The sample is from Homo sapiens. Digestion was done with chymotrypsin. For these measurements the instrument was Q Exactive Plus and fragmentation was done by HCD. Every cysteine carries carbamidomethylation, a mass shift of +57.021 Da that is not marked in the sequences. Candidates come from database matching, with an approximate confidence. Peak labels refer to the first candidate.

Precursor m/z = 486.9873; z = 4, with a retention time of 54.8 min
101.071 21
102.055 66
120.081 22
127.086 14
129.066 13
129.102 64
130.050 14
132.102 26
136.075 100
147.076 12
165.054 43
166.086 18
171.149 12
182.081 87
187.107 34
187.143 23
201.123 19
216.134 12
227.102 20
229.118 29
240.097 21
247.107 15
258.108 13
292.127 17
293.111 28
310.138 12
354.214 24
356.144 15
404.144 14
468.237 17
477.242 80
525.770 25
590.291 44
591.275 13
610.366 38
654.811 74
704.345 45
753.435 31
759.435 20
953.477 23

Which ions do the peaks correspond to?
y1 at 182.081; y2 at 310.138; b2 at 216.134; b9 at 953.477; b9(2+) at 477.242; b10(2+) at 525.770; b11(2+) at 590.291; b12(2+) at 654.811; b13(2+) at 704.345; y2-H2O at 292.127; y2-NH3 at 293.111; b9-H2O(2+) at 468.237; internal EV-CO at 201.123; internal PE at 227.102; internal EV at 229.118; internal EQ-H2O at 240.097; internal EQ at 258.108; internal PEE at 356.144; imm(Q) at 101.071; imm(E) at 102.055; imm(Y) at 136.075

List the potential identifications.
* SKSKHNGVDPEEVVEQY (firm, 99%)